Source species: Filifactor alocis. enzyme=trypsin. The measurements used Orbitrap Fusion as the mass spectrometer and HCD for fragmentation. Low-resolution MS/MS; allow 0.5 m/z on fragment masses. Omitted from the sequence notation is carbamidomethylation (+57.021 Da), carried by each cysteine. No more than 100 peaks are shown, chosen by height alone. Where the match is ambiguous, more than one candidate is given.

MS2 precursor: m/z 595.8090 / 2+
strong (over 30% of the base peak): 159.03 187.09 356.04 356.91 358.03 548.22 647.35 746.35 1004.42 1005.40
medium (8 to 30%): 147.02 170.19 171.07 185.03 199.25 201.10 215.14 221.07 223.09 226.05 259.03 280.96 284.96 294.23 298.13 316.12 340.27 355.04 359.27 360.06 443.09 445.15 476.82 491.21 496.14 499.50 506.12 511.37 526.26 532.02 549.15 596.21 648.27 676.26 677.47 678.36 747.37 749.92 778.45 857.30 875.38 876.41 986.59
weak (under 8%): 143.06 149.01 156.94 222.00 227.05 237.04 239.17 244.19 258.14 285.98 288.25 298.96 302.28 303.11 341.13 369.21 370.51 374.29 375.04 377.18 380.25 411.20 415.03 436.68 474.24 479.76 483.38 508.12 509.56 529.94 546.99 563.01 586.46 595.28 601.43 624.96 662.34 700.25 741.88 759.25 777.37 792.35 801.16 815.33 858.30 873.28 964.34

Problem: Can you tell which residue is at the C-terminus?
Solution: K = lysine.

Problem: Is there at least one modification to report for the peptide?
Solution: No, nothing to report.

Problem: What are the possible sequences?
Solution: SVEEVVGMGGVK
Reliability: very high

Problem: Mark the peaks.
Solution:
147.02 → y1
303.11 → y3
360.06 → y4
491.21 → y5
548.22 → y6
647.35 → y7
746.35 → y8
875.38 → y9
1004.42 → y10
187.09 → b2
316.12 → b3
445.15 → b4
700.25 → b7
474.24 → y5-NH3
298.13 → b3-H2O
526.26 → b5-H2O
159.03 → a2
549.15 → y6 iso1
648.27 → y7 iso1
747.37 → y8 iso1
876.41 → y9 iso1
1005.40 → y10 iso1

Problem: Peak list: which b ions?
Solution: b2, b3, b4 and b7.

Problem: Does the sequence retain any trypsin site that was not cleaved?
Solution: None.

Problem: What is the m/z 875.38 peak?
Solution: For m/z 875.38, the assignment is y9: the last 9 residues (EVVGMGGVK), charge 1+.